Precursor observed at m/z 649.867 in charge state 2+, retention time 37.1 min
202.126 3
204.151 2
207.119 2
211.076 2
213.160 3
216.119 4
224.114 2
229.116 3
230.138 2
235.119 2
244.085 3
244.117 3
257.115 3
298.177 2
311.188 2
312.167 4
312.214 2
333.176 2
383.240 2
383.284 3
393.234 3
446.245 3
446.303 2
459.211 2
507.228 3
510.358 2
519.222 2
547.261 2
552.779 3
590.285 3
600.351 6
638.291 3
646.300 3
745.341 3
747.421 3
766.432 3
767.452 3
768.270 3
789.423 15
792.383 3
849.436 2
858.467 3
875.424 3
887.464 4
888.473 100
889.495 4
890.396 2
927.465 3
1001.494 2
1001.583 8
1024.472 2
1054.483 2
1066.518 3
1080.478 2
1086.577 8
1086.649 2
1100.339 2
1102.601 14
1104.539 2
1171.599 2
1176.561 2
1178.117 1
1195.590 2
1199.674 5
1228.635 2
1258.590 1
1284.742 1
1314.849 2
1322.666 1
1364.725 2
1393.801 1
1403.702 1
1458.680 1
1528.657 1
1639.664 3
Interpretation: VPTIVEVDLGTR [almost certain]
PTMs: none; Explained intensity: 51%; Protein match: 3-dehydroquinate synthase, chloroplastic (COLO4_22462, A0A1R3ILT4); Protein positions: 83-94; Species: Corchorus olitorius; Measured neutral mass: 1297.719 Da; Order taken from the database: E6-L9, G10-R12
Labelled peaks: 888.473 -> y8; 789.423 -> y7; 1102.601 -> y10; 1001.583 -> y9; 600.351 -> y11++; 1199.674 -> y11; 213.160 -> internal IV; 229.116 -> internal VE; 393.234 -> b4-H2O; 333.176 -> y3; 298.177 -> b3

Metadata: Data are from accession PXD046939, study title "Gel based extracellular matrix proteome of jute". Organism: Corchorus olitorius. Experimental condition: strain: O-4; material: seedling. Digested with trypsin. Run on TripleTOF 6600.